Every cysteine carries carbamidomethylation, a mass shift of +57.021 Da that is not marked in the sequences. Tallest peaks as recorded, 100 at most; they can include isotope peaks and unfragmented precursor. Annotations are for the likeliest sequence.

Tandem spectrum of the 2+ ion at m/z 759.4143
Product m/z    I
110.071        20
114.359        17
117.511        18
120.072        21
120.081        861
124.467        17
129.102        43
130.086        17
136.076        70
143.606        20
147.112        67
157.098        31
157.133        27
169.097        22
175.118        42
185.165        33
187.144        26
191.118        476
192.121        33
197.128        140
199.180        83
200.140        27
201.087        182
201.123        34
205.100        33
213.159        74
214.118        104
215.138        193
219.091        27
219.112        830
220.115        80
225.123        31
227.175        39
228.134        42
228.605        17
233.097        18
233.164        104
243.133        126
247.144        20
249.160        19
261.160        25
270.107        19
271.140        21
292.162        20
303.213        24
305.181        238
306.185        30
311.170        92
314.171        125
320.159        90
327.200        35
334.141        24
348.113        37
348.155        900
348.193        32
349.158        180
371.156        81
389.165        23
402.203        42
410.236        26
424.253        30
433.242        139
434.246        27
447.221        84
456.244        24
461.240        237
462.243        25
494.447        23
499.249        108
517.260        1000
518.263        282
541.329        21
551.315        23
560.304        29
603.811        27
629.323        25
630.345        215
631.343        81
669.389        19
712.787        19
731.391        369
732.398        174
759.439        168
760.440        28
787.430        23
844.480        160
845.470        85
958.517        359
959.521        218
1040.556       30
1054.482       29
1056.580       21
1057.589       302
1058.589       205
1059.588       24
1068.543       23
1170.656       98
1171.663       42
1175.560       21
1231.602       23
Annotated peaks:
147.112,y1+ +K
305.181,y3+ +GT
517.260,y5+ +PD
630.345,y6+ +L
731.391,y7+ +T
844.480,y8+ +L
958.517,y9+ +N
1057.589,y10+ +V
219.112,b2+ +FA
348.155,b3+ +E
461.240,b4+ +I
560.304,b5+ +V
787.430,b7+ +NL
129.102,y1-H2O+
130.086,y1-NH3+
499.249,y5-H2O+
1040.556,y10-NH3+
191.118,a2+
320.159,a3+
433.242,a4+
759.439,a7+
185.165,int IV-CO
187.144,int LT-CO
197.128,int LT-H2O
200.140,int NL-CO
201.087,int AE
213.159,int IV
214.118,int VN
215.138,int LT
225.123,int EI-H2O
228.134,int NL
243.133,int EI
270.107,int PDG
314.171,int AEI
327.200,int IVN
371.156,int PDGT
456.244,int EIVN
120.081,immonium F
192.121,a2+ isotope
220.115,b2+ isotope
306.185,y3+ isotope
349.158,b3+ isotope
434.246,a4+ isotope
462.243,b4+ isotope
518.263,y5+ isotope
631.343,y6+ isotope
732.398,y7+ isotope
760.440,a7+ isotope
959.521,y9+ isotope
1058.589,y10+ isotope
1059.588,y10+ 2nd isotope
Peptide: FAEIVNLTLPDGTK (prob. 0.99)
Mods: none; Molecular formula: C69H112N16O22; Calculated monoisotopic mass: 1516.8137 Da; Mass error: +0.2 ppm; Backbone bonds with an ion: 10 of 13; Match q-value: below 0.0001; Protein match: Vacuolar proton pump subunit B (TRIADDRAFT_32492, B3SAY3); Order taken from the database: F1-A2, P10-D11, G12-T13

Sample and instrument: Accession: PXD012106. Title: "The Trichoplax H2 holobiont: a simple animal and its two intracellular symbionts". The material is from Trichoplax sp. H2. Sample conditions: material: whole animals. The digesting enzyme was trypsin. The mass spectrometer used was Q Exactive, with HCD as the fragmentation method.